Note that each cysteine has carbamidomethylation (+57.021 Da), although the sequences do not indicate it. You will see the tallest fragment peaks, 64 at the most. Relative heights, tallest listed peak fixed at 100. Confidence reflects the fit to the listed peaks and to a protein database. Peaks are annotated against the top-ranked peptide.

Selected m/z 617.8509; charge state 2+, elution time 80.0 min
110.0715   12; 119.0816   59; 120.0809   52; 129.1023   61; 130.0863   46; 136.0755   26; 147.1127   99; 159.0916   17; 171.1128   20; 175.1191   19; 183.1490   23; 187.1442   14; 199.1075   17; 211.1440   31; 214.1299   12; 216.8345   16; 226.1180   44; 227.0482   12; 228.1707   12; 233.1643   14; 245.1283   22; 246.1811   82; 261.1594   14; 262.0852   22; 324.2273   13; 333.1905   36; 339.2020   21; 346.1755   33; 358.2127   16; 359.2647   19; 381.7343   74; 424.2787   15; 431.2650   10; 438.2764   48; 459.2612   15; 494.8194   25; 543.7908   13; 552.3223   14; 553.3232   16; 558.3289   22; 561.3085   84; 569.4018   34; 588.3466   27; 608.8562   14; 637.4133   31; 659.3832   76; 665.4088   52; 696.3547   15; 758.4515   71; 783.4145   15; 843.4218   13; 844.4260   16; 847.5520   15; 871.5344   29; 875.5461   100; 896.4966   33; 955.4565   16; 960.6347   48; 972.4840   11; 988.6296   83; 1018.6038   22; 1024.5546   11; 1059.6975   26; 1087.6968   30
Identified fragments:
| m/z | ion |
|---|---|
| 147.1127 | y1 |
| 333.1905 | y2 |
| 783.4145 | y6 |
| 896.4966 | y7 |
| 1024.5546 | y8 |
| 561.3085 | y9(2+) |
| 211.1440 | b2 |
| 339.2020 | b3 |
| 129.1023 | y1-H2O |
| 130.0863 | y1-NH3 |
| 183.1490 | a2 |
| 110.0715 | imm(H) |
| 159.0916 | imm(W) |
Proposed sequence: IPQLEALHWK, 99%
PTMs: none; Precursor mass error: +0.2 ppm; Matched intensity: 24%; Bond coverage: 6 of 9; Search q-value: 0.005; Taxon: Phaffia rhodozyma; Order not fixed by the main ion series: E5-H8

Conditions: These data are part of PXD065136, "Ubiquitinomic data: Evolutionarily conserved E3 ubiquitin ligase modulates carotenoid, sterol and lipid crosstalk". Taxonomy: Phaffia rhodozyma. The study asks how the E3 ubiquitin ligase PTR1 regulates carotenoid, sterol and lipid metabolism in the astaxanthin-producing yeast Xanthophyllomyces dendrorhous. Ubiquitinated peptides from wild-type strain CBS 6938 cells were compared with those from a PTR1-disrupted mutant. Proteins were extracted from 12 h cultures in urea buffer, alkylated with iodoacetamide, digested with trypsin and desalted on C18. K-ε-GG peptides were enriched by antibody. Analysis used nanoLC C18 on a Q Exactive HF-X in positive mode, DDA top20 with HCD. Sample details: strain: CBS 6938; genotype: wild type; material: cells; time: 12 h culture; extract: K-ε-GG ubiquitin remnant peptide enrichment. Proteolysis: trypsin. Spectra from Q Exactive HF-X, fragmentation method HCD.